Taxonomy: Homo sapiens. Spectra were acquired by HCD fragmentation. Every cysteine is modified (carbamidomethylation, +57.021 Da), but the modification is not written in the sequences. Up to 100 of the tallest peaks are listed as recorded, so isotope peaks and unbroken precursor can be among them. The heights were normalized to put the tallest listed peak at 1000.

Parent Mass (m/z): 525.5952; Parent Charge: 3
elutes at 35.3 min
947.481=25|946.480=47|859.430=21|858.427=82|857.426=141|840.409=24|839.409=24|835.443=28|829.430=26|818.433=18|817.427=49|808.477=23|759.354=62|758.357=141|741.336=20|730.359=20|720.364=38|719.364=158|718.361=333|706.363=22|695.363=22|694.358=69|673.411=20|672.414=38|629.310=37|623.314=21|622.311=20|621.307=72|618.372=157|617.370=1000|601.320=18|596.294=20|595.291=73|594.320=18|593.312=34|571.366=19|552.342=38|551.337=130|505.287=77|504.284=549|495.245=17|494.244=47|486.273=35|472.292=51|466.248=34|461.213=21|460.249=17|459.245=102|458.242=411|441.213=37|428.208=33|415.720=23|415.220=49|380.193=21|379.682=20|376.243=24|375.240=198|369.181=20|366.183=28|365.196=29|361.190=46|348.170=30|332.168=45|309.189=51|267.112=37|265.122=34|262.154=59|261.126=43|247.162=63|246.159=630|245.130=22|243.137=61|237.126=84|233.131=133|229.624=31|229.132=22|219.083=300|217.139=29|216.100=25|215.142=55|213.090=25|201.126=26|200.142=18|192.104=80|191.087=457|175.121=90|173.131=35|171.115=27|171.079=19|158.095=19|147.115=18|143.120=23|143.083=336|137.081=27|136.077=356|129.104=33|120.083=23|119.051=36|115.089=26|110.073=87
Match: YTNLHEVPYPDAR
Confidence: 99%
Modified residues: none; Formula: C71H103N19O22; Error: +7.1 ppm; Backbone bonds with an ion: 10 of 12; Protein: Heat shock 70 kDa protein 4L (HSPA4L, O95757); Protein positions: 446-458; Order not fixed by the main ion series: N3-H5
Identified fragments: immonium H = 110.073 | immonium Y = 136.077 | immonium Y iso1 = 137.081 | y1-17 = 158.095 | y1 = 175.121 | y2-17 = 229.132 | y4^2 = 229.624 | a2 = 237.126 | y2 = 246.159 | y2 iso1 = 247.162 | b2 = 265.122 | int(HEV-18) = 348.170 | y3 = 361.190 | int(NLH) = 365.196 | int(HEV) = 366.183 | b6^2 = 379.682 | y4-17 = 441.213 | y4 = 458.242 | y4 iso1 = 459.245 | y4 iso2 = 460.249 | int(TNLH) = 466.248 | int(NLHE) = 494.244 | int(NLHE) iso1 = 495.245 | a5 = 601.320 | y5 = 621.307 | y5 iso1 = 622.311 | b5 = 629.310 | y12^2 = 706.363 | y6 = 718.361 | y6 iso1 = 719.364 | y6 iso2 = 720.364 | a6 = 730.359 | b6-17 = 741.336 | b6 = 758.357 | b6 iso1 = 759.354 | y7 = 817.427 | y7 iso1 = 818.433 | a7 = 829.430 | b7-18 = 839.409 | b7-18 iso1 = 840.409 | b7 = 857.426 | b7 iso1 = 858.427 | b7 iso2 = 859.430 | y8 = 946.480 | y8 iso1 = 947.481